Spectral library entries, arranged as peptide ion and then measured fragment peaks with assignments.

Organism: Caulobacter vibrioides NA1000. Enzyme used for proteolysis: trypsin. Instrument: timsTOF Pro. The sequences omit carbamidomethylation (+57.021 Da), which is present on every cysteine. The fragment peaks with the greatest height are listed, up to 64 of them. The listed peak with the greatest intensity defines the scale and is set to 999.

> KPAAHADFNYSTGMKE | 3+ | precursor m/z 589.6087
253.142 24 b5(2+)
253.649 62
351.196 23 b4-NH3
368.229 26 b4
392.143 36
407.192 30 y3
408.180 36 y7(2+)
411.199 28 b8-NH3(2+)
413.794 29
419.708 43 b8(2+)
420.216 36
426.207 47
432.717 42
442.276 28
448.227 26 int. PAAHA
462.745 40
464.224 23 y4
468.221 91 b9-NH3(2+)
477.238 86
506.297 29
515.721 30
519.244 25
524.584 35
527.751 35
541.256 35
544.266 46
550.747 23
558.262 306 b10(2+)
565.264 230 y5
567.012 22
574.597 37
575.273 28
577.942 34
578.262 23
578.894 30
584.298 34
585.275 32
593.274 31 b11-NH3(2+)
600.753 23
602.291 35
613.268 25
621.791 29
635.309 26
649.294 27
652.293 179 y6
666.818 27
691.348 133 b7
693.368 53
732.835 35
747.341 62
796.373 29
811.391 26
811.844 52
815.355 46 y7
815.369 68
825.343 29
838.439 29
924.458 27 a9
930.399 28
952.463 127 b9
1342.619 66 b13-H2O
1637.714 321
1749.783 421
1766.818 999
Est. probability: 0.99